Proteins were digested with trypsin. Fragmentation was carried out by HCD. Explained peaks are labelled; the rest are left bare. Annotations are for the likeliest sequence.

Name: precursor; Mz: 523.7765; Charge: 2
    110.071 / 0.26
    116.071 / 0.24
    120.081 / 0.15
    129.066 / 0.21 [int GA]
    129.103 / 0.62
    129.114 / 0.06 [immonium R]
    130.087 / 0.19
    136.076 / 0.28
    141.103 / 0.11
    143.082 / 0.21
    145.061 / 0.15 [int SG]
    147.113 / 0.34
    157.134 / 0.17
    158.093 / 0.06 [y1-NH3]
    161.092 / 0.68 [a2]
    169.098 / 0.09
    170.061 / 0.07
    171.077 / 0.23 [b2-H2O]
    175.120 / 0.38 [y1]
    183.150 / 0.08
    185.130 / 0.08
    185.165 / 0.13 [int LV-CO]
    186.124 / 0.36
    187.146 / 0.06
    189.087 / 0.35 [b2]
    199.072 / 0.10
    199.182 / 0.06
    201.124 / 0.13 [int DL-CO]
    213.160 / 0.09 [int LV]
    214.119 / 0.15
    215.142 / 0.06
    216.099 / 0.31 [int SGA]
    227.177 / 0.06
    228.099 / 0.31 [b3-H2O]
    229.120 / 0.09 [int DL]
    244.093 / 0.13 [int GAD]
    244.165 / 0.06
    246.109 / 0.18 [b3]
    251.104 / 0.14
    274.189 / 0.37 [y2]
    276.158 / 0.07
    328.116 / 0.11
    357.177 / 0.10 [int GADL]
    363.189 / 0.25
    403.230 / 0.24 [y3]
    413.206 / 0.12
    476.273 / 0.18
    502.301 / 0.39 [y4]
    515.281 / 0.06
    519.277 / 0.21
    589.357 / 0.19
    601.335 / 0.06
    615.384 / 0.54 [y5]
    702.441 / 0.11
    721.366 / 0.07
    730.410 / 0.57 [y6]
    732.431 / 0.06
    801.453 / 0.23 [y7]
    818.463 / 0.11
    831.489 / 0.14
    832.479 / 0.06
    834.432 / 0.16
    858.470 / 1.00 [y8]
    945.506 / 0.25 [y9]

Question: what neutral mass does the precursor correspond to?
Take the m/z, subtract 1.00728, multiply what remains by 2, and you get 1045.538 Da.

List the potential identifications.
TSGADLVEVR [99%]